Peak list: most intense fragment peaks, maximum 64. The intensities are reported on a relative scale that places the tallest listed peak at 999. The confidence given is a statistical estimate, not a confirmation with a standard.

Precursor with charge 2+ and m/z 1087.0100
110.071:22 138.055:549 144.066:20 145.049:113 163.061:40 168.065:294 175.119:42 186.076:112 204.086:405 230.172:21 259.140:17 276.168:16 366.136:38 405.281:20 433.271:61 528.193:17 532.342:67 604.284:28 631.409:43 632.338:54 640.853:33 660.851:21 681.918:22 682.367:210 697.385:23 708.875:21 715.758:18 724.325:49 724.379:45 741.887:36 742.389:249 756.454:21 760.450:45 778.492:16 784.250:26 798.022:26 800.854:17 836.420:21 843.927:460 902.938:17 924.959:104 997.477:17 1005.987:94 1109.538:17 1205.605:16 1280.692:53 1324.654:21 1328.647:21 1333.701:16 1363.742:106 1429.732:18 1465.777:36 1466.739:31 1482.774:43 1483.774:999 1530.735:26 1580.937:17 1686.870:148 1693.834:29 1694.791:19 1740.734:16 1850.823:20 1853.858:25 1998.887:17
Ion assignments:
ion	m/z
HexNAc fragment oxonium	138.06
HexNAc fragment oxonium	144.07
HexNAc-2H2O oxonium	168.07
y1	175.12
HexNAc-H2O oxonium	186.08
HexNAc oxonium	204.09
y2-NH3	259.14
y2	276.17
HexHexNAc oxonium	366.14
a1	405.28
b1	433.27
Hex2HexNAc oxonium	528.19
b2	532.34
b3	631.41
Y0++	640.85
Y1++	742.39
b4	760.45
Y2++	843.93
Y3++	924.96
Y4++	1005.99
Y0	1280.69
Y1	1483.77
Y2	1686.87
Putative peptide: [+304.2071]-QVVEN[+892.3172]MTR (probable)
Modifications: a TMTpro tag on the N-terminus and an N-glycan of composition HexNAc2Hex3 on N5; Precursor mass error: +0.1 ppm; Matched intensity: 74%; Bonds covered: 6 of 7; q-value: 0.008; Observed mass: 2172.005 Da

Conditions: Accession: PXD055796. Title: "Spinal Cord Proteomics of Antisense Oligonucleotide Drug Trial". Sample organism: Homo sapiens. Sample conditions: run type: fraction series; material: spinal cord tissue; extract: high-pH reversed-phase peptide fraction; fraction: 56. The digesting enzyme was trypsin. Data were collected with HCD fragmentation on Orbitrap Astral.